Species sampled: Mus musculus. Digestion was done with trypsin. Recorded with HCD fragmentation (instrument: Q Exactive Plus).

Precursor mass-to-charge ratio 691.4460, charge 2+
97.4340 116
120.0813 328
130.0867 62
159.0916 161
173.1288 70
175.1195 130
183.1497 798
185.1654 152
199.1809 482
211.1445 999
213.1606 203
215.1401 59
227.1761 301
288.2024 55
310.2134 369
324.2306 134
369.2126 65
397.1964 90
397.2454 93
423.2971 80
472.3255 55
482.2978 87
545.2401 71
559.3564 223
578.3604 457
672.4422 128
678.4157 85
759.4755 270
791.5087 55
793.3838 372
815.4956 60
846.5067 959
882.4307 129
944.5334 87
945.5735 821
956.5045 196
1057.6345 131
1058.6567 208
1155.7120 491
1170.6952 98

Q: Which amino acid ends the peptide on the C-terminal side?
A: Arginine, i.e. R.

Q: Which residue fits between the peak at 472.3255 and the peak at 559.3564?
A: Measured gap 87.0309 versus residue mass 87.0320: a match to serine (S).

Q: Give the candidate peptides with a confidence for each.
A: ILPLVSSISALLR [very strong, 99%]

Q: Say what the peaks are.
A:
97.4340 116 none
120.0813 328 none
130.0867 62 none
159.0916 161 none
173.1288 70 none
175.1195 130 y_1
183.1497 798 int. LP-CO
185.1654 152 int. LV-CO
199.1809 482 a_2
211.1445 999 int. LP
213.1606 203 int. LV
215.1401 59 none
227.1761 301 b_2
288.2024 55 y_2
310.2134 369 int. PLV
324.2306 134 b_3
369.2126 65 none
397.1964 90 none
397.2454 93 int. PLVS
423.2971 80 int. LPLV
472.3255 55 y_4
482.2978 87 none
545.2401 71 none
559.3564 223 y_5
578.3604 457 y_11++
672.4422 128 y_6
678.4157 85 none
759.4755 270 y_7
791.5087 55 none
793.3838 372 none
815.4956 60 none
846.5067 959 y_8
882.4307 129 none
944.5334 87 none
945.5735 821 y_9
956.5045 196 none
1057.6345 131 none
1058.6567 208 y_10
1155.7120 491 y_11
1170.6952 98 none